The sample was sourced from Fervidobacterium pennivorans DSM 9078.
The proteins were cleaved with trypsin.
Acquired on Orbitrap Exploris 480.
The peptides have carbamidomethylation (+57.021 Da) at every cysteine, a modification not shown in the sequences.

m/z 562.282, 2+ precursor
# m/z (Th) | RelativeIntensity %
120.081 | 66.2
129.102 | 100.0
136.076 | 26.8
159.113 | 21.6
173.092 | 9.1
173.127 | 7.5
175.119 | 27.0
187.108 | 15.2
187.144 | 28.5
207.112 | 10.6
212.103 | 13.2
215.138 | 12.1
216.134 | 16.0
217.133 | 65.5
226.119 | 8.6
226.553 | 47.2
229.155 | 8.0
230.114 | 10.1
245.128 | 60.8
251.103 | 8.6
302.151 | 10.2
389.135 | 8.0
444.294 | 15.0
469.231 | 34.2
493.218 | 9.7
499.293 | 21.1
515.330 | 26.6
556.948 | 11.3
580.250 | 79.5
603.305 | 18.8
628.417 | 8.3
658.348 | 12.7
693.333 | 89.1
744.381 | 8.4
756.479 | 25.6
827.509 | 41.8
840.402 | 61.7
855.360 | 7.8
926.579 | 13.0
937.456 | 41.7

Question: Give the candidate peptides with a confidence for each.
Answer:
1) VSPFISCSAR	0.99

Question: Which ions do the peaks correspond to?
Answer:
693.333 y_6
580.250 y_5
120.081 imm(F)
217.133 internal PF-28
840.402 y_7
245.128 internal PF
937.456 y_8
469.231 y_8^2
175.119 y_1
159.113 a_2
187.108 b_2
493.218 y_4

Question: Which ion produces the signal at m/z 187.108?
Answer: The m/z 187.108 peak is b_2, meaning the first 2 residues (VS), charge 1+.

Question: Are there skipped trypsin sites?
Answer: Count: 0.

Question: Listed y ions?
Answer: y1, y4, y5, y6, y7 and y8.

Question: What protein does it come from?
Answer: Ferrous iron transport protein B (Ferpe_0793, H9UBL6), residues 405 to 414.